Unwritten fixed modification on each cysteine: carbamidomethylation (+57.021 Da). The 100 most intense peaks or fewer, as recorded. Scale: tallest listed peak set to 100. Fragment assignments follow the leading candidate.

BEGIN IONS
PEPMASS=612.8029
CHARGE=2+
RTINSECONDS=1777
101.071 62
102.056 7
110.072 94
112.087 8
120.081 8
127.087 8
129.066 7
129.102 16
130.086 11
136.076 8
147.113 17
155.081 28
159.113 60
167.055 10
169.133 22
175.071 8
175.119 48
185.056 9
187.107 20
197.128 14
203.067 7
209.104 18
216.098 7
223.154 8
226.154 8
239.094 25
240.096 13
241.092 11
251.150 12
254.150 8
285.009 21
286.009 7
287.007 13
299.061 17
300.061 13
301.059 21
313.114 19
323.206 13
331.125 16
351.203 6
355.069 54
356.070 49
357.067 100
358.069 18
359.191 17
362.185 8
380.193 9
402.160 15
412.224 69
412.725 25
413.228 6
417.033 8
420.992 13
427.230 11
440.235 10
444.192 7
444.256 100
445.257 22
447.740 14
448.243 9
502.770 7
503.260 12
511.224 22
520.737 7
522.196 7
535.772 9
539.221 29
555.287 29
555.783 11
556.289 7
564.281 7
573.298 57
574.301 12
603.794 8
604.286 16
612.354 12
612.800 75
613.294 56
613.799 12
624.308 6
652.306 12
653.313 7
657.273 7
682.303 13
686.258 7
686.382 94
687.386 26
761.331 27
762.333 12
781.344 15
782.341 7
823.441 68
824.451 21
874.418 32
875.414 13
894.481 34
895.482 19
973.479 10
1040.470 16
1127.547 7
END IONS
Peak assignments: 101.071 imm. Q | 102.056 imm. E | 110.072 imm. H | 112.087 imm. R-NH3 | 175.071 a2 | 175.119 y1 | 185.056 b2-H2O | 203.067 b2 | 209.104 int(AH) | 216.098 int(SQ) | 223.154 int(HL-CO) | 251.150 int(HL) | 313.114 b3-H2O | 331.125 b3 | 362.185 int(HLE-H2O) | 380.193 int(HLE) | 402.160 b4 | 412.224 y7++ | 412.725 y7++ isotope | 413.228 y7++ 2nd isotope | 427.230 y4-NH3 | 444.256 y4 | 445.257 y4 isotope | 447.740 y8++ | 448.243 y8++ isotope | 502.770 y9-H2O++ | 503.260 y9-NH3++ | 511.224 a5 | 522.196 b5-NH3 | 539.221 b5 | 555.287 y10++ | 555.783 y10++ isotope | 556.289 y10++ 2nd isotope | 573.298 y5 | 574.301 y5 isotope | 603.794 precursor-H2O++ | 604.286 precursor-NH3++ | 612.800 precursor++ | 624.308 a6 | 652.306 b6 | 653.313 b6 isotope | 686.382 y6 | 687.386 y6 isotope | 781.344 b7 | 782.341 b7 isotope | 823.441 y7 | 824.451 y7 isotope | 894.481 y8 | 895.482 y8 isotope
Putative IDs: {"DSQAHLEPATR": 0.99}
Theoretical neutral mass: 1223.5895 Da; Precursor error: +1.5 ppm; Intensity explained: 57%; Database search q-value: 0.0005; Neutral mass: 1223.591 Da

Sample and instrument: Proteolysis was carried out with trypsin. Instrument: Q Exactive HF, HCD.